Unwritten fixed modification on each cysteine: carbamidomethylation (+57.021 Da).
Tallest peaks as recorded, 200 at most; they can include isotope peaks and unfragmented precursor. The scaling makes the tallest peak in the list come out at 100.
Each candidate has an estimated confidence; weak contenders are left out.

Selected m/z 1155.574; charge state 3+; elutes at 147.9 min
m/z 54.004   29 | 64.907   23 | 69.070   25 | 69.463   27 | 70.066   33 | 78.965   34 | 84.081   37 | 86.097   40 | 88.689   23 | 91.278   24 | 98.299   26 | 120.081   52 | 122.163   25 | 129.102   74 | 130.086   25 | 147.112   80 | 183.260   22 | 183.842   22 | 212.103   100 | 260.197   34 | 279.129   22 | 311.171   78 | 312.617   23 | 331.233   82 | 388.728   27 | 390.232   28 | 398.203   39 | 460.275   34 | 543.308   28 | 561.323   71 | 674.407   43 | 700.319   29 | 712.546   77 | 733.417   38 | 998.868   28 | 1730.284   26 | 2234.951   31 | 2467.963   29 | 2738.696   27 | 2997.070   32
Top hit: KYGIDAANVGDEGGFAPNVSGAEESLELLTEAIK, low
Peak identities: 147.112 -> y1 | 260.197 -> y2 | 331.233 -> y3 | 460.275 -> y4 | 561.323 -> y5 | 674.407 -> y6 | 129.102 -> y1-18 | 130.086 -> y1-17 | 543.308 -> y5-18 | 311.171 -> PNV internal | 398.203 -> PNVS internal | 70.066 -> Imm-P | 84.081 -> Imm-K-17 | 86.097 -> Imm-L/I | 120.081 -> Imm-F

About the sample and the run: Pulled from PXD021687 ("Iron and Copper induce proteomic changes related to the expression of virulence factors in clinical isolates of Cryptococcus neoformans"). This sample is of Cryptococcus neoformans VNI origin. Conditions of this sample: strain: clinical isolate 2807 (VNI); material: cytoplasmic protein extract of yeast cells; medium: minimal medium. Digestion: trypsin. Data were collected on Q Exactive HF.